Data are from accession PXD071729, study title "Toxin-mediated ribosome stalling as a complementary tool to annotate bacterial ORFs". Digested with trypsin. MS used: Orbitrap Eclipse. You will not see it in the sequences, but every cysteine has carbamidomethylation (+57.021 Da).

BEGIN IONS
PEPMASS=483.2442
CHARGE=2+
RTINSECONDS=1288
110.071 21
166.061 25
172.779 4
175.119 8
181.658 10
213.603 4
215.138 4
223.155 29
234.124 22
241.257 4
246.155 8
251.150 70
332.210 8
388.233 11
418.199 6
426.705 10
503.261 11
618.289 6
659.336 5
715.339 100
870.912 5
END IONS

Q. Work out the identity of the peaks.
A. 175.119 is y1; 246.155 is y2; 388.233 is y4; 503.261 is y5; 618.289 is y6; 715.339 is y7; 426.705 is y8^2+; 251.150 is b2; 223.155 is a2; 110.071 is immonium H

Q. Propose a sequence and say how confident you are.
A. IHPDDAAAR
Probability correct: 99%

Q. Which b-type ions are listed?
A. b2.

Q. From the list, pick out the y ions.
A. y1, y2, y4, y5, y6, y7 and y8.